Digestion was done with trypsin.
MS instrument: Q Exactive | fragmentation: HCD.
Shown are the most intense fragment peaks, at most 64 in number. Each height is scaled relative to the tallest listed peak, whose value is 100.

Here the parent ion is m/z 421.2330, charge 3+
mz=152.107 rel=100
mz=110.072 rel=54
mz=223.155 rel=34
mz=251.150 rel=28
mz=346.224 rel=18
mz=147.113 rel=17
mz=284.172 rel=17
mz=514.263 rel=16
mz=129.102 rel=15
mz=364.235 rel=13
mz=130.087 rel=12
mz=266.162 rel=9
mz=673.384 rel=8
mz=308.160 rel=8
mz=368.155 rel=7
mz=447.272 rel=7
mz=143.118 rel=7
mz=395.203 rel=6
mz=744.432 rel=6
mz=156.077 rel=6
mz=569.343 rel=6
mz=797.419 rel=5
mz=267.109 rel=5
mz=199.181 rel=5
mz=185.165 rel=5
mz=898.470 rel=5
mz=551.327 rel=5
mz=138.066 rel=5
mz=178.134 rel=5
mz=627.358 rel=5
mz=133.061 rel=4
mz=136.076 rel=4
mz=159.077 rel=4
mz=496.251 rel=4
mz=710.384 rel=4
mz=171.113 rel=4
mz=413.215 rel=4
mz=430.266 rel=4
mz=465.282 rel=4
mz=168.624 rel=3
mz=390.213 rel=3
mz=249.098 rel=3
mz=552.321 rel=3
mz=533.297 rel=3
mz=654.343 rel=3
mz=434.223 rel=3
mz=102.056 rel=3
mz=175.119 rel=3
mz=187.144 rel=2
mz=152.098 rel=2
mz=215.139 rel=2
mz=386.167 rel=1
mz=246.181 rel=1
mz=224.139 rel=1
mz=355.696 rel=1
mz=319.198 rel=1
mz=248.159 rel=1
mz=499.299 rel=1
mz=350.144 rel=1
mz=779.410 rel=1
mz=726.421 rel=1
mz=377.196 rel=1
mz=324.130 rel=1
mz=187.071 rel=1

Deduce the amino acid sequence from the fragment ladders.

A neutral mass of 1260.677 Da follows from the precursor at m/z 421.2330 with charge 3+.

The y series is read from the C-terminus and starts from water plus a proton (19.018):
y1 147.113: +128.095 = K
y2 284.172: +137.059 = H
y3 413.215: +129.043 = E
y4 514.263: +101.048 = T
y? 710.384: +196.121 = a mass that would fit P + V
y? 797.419: +87.035 = S
y? 898.470: +101.051 = T
End of the y ladder to MH+: 363.21 = a stretch that the mass alone does not identify

Take a proton (1.007) as the start and read the b series from the N-terminus:
b2 251.150: +250.143 = a mass that would fit H + L/I
b3 364.235: +113.085 = L/I
b4 465.282: +101.047 = T
b5 552.321: +87.039 = S

That gives (250.143 Da)LTS(196.121 Da)TEHK; these steps do not settle the rest. Any L could be I.

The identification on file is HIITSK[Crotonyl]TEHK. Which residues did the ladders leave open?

The gap of 250.143 is HI, calculated 250.143.
The gap of 196.121 is K[Crotonyl], calculated 196.121.
The whole peptide comes to 1260.683 Da, against 1260.677 measured.

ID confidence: almost certain
Peak assignments:
147.113  y1
284.172  y2
413.215  y3
514.263  y4
710.384  y5
355.696  y5++
797.419  y6
898.470  y7
251.150  b2
364.235  b3
465.282  b4
552.321  b5
129.102  y1-H2O
130.087  y1-NH3
266.162  y2-H2O
395.203  y3-H2O
496.251  y4-H2O
779.410  y6-H2O
346.224  b3-H2O
447.272  b4-H2O
224.139  b4-H2O++
223.155  a2
187.144  IT-CO internal
215.139  IT internal
249.098  EH-H2O internal
267.109  EH internal
350.144  TEH-H2O internal
368.155  TEH internal
102.056  imm(E)
110.072  imm(H)